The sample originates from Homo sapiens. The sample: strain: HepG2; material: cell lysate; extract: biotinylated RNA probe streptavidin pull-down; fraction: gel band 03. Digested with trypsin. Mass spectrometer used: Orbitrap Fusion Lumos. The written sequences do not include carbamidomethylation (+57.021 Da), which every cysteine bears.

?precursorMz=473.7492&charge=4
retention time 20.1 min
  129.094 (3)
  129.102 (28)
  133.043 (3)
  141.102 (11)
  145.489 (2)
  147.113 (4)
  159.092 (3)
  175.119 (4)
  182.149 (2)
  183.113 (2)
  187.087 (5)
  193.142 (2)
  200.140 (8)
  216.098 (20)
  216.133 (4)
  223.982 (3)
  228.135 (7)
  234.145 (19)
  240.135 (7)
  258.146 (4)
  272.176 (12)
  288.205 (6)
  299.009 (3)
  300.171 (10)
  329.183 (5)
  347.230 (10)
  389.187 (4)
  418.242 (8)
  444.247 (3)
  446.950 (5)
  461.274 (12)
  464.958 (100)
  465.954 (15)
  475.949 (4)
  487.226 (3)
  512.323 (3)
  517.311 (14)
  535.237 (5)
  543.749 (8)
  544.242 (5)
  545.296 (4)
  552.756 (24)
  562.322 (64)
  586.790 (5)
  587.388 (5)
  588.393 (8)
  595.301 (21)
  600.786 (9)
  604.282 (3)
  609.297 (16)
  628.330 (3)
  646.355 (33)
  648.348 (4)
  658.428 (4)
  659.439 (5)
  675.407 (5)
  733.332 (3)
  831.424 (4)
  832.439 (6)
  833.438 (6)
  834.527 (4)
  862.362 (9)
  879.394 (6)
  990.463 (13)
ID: KEMTNEEKNIITNLSK (prob. 99%)
Explained intensity: 41%; Backbone bonds with an ion: 12 of 15; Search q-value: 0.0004; Precursor neutral mass: 1890.968 Da
Interpreted peaks: 562.322 = y5+, 129.102 = y1-H2O+, 552.756 = b9++, 234.145 = y2+, 609.297 = b10++, 990.463 = b8+, 461.274 = y4+, 347.230 = y3+, 600.786 = b10-NH3++, 862.362 = b7+, 543.749 = b9-H2O++, 240.135 = b2-H2O+, 329.183 = ITN internal, 544.242 = b9-NH3++, 675.407 = y6+, 147.113 = y1+, 389.187 = b3+, 216.133 = y2-H2O+, 258.146 = b2+, 545.296 = y5-NH3+, 604.282 = b5+, 444.247 = y4-NH3+, 487.226 = b8-NH3++
Probably co-isolated: LWEVATAR (2+), giving 175.119 = y1+, 300.171 = b2+, 418.242 = y4+, 517.311 = y5+, 646.355 = y6+, 832.439 = y7+